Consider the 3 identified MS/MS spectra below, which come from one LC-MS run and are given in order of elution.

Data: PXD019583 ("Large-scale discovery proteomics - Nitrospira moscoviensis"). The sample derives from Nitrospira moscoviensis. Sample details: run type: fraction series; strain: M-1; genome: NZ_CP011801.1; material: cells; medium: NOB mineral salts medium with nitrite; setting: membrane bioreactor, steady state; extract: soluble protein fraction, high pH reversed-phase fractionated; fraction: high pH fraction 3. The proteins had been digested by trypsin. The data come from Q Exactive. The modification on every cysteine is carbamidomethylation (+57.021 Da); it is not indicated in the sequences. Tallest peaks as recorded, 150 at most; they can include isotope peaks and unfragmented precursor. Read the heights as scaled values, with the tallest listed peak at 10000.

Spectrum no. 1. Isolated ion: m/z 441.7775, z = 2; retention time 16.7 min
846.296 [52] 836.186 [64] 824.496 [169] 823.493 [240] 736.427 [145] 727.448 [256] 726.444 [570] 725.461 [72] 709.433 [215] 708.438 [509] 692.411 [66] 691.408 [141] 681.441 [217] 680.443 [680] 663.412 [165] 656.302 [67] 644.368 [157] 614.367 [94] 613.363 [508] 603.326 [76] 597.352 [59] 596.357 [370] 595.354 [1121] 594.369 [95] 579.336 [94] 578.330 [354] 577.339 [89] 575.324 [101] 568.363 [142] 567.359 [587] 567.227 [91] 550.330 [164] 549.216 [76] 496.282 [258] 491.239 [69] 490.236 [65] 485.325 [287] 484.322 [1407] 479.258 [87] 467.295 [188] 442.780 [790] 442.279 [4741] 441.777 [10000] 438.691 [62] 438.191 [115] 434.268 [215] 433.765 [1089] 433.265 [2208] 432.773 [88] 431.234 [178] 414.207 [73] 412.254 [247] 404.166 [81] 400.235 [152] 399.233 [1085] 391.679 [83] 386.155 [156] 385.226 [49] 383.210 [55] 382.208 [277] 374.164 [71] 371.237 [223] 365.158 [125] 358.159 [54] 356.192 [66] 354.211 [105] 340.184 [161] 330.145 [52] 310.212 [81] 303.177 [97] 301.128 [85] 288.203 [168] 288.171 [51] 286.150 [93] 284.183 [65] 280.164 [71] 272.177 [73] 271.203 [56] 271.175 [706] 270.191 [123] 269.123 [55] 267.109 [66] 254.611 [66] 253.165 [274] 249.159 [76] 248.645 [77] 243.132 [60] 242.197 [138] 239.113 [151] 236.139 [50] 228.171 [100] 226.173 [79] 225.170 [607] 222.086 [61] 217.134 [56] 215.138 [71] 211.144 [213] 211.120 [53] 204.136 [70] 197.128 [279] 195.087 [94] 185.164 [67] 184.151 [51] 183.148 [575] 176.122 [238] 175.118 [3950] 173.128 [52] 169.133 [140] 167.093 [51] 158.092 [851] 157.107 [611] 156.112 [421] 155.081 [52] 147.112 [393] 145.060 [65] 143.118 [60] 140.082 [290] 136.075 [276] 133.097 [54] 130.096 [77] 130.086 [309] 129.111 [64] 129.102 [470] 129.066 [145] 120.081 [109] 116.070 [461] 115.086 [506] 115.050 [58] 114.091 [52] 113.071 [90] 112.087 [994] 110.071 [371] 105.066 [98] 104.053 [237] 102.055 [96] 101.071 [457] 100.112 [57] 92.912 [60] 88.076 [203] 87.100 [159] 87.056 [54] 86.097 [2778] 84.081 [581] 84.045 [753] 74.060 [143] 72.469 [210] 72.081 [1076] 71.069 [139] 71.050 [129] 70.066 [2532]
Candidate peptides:
- RIEPVLR [very high]
Monoisotopic mass: 881.5447 Da | Mass error: -4.8 ppm
Peak labels:
mz,ion
175.12,y(1)
288.20,y(2)
484.32,y(4)
613.36,y(5)
726.44,y(6)
270.19,b(2)
399.23,b(3)
496.28,b(4)
248.65,b(4)^2
595.35,b(5)
708.44,b(6)
157.11,y(1)-H2O
158.09,y(1)-NH3
271.18,y(2)-NH3
467.30,y(4)-NH3
253.17,b(2)-NH3
382.21,b(3)-NH3
479.26,b(4)-NH3
577.34,b(5)-H2O
578.33,b(5)-NH3
691.41,b(6)-NH3
129.11,a(1)
242.20,a(2)
371.24,a(3)
567.36,a(5)
680.44,a(6)
432.77,p-H2O^2
433.27,p-NH3^2
441.78,p^2
169.13,internal-PV-CO
197.13,internal-PV
215.14,internal-IE-CO
243.13,internal-IE
310.21,internal-PVL
340.18,internal-IEP
70.07,imm(P)
72.08,imm(V)
84.05,imm(E-H2O)
86.10,imm(L/I)
102.06,imm(E)
112.09,imm(R-NH3)
71.07,imm(P) 13C
87.10,imm(L/I) 13C
176.12,y(1) 13C
272.18,y(2)-NH3 13C
383.21,b(3)-NH3 13C
400.24,b(3) 13C
433.77,p-NH3^2 13C
434.27,p-NH3^2 13C2
442.28,p^2 13C
442.78,p^2 13C2
485.33,y(4) 13C
568.36,a(5) 13C
579.34,b(5)-NH3 13C
596.36,b(5) 13C
614.37,y(5) 13C
681.44,a(6) 13C
692.41,b(6)-NH3 13C
727.45,y(6) 13C

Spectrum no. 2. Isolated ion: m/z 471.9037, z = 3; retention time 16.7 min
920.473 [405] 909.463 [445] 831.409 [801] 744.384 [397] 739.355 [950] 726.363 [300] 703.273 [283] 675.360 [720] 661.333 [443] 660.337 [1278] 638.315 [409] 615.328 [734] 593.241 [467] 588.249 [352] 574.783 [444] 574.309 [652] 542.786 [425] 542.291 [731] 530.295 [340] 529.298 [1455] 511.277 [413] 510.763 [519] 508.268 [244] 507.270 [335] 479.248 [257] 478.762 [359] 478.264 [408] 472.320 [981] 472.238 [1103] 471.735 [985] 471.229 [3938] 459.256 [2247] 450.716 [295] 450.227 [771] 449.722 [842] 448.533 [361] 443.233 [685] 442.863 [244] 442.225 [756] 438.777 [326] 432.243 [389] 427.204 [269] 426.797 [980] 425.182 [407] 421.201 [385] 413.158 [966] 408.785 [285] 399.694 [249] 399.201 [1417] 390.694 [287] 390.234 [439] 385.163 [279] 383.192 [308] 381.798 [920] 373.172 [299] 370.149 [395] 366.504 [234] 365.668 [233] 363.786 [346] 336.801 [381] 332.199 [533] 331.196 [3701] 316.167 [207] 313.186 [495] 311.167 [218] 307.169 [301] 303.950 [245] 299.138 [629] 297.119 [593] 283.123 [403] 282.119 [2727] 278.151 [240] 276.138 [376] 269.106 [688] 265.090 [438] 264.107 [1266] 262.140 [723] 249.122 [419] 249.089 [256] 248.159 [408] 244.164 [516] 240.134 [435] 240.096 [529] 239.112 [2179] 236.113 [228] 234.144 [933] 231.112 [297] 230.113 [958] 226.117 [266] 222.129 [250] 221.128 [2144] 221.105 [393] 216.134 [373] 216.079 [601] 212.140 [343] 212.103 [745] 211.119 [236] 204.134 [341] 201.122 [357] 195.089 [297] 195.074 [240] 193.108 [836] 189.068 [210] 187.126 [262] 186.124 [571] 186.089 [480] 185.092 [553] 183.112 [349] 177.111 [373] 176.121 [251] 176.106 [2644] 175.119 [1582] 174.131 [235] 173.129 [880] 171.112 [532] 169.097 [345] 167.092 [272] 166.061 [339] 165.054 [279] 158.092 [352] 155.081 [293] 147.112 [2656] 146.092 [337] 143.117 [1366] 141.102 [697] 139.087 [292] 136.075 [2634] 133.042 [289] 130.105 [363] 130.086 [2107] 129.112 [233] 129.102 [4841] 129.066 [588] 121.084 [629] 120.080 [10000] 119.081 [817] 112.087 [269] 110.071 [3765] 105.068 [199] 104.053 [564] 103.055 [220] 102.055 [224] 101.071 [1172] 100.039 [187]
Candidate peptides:
- FTQQGLTTM(ox)KDK [very high]
Monoisotopic mass: 1412.6970 Da | Mass error: -5.4 ppm
Peak labels:
mz,ion
147.11,y(1)
262.14,y(2)
390.23,y(3)
638.32,y(5)
739.36,y(6)
909.46,y(8)
249.12,b(2)
675.36,b(6)
129.10,y(1)-H2O
130.09,y(1)-NH3
510.76,y(9)-NH3^2
574.78,y(10)-NH3^2
231.11,b(2)-H2O
221.13,a(2)
101.07,imm(Q)
104.05,imm(M)
120.08,imm(F)
121.08,imm(F) 13C
130.11,y(1)-H2O 13C
222.13,a(2) 13C

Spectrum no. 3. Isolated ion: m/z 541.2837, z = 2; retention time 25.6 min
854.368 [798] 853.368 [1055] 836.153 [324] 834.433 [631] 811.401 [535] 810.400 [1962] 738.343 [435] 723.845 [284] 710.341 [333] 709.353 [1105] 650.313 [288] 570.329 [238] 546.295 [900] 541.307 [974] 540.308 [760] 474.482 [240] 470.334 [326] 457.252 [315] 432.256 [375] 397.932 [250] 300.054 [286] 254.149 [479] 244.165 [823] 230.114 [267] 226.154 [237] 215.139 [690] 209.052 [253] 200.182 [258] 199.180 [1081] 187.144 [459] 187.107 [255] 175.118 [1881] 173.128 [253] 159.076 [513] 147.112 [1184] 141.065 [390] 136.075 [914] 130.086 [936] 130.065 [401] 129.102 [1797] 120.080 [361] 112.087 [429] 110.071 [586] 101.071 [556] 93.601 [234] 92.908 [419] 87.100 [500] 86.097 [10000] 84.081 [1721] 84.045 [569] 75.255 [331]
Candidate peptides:
- GTITYNGTVR [very high]
Monoisotopic mass: 1080.5564 Da | Mass error: -3.3 ppm
Peak labels:
mz,ion
175.12,y(1)
432.26,y(4)
546.30,y(5)
810.40,y(7)
159.08,b(2)
650.31,b(6)
141.07,b(2)-H2O
254.15,b(3)-H2O
244.17,a(3)
187.14,internal-TI-CO
215.14,internal-TI
86.10,imm(L/I)
112.09,imm(R-NH3)
136.08,imm(Y)
87.10,imm(L/I) 13C
811.40,y(7) 13C